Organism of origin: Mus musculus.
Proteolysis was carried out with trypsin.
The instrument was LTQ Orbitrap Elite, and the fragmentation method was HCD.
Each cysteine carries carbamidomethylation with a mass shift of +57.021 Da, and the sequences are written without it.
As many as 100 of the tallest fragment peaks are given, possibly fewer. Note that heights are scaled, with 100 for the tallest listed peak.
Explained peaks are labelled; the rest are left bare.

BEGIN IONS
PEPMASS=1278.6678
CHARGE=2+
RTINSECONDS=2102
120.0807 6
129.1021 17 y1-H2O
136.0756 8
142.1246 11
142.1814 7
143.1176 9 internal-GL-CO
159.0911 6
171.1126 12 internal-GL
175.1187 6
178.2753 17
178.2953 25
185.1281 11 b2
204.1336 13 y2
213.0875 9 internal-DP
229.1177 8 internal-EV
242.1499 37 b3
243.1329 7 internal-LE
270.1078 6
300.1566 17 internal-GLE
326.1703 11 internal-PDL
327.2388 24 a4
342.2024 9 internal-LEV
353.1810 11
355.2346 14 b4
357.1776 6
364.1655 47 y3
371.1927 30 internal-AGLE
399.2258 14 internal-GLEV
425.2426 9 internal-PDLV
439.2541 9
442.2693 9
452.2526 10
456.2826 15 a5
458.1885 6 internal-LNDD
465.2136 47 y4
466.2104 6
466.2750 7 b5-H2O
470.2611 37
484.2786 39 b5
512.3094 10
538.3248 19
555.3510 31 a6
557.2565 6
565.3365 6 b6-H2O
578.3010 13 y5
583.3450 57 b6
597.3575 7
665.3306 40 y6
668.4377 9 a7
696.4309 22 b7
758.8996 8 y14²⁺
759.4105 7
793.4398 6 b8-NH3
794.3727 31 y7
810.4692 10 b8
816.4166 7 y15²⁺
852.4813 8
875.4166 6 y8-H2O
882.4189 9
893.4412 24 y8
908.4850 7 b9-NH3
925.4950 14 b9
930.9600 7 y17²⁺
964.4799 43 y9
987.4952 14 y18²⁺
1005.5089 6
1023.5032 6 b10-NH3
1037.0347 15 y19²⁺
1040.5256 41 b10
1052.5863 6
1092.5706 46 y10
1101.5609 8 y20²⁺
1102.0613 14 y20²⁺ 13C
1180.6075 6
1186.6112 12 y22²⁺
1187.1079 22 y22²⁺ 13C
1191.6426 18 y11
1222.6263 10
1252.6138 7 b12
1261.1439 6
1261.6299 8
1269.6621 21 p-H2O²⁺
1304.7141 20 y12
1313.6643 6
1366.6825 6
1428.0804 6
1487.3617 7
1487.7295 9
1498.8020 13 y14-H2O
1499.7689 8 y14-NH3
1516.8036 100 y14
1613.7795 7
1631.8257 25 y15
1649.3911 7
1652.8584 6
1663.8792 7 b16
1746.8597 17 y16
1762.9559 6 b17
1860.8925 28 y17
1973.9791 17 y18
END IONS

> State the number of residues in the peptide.
It has 24 residues.

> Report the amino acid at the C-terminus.
K = lysine.

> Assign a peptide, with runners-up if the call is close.
LAGLEVLNDDPDLVKAVESLTCGK (near certain, 99%)